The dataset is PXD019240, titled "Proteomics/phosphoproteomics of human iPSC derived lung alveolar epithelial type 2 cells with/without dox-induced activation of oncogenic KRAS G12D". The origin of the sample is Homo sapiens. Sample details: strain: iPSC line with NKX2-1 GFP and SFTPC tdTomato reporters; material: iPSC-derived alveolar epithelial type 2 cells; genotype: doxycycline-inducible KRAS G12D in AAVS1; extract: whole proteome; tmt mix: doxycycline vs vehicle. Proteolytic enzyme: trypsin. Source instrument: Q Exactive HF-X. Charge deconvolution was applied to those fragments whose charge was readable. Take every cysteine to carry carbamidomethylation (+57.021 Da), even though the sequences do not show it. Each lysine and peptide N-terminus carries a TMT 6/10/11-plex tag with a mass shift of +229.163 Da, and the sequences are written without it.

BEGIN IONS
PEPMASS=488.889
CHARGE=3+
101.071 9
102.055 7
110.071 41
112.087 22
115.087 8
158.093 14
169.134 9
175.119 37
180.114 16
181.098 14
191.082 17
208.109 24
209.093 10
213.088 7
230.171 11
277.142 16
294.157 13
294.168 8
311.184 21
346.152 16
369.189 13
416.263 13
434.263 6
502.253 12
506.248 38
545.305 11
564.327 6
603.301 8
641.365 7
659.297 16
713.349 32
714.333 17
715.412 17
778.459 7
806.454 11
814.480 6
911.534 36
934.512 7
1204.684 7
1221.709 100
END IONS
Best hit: CCHCCLLGR
Assignment confidence: tentative, 60%
Neutral mass: 1463.645 Da
Assigned peaks:
ion	m/z
imm. H	110.071
imm. R-NH3	112.087
y1-NH3	158.093
y1	175.119
tag ion	230.171
a3	659.297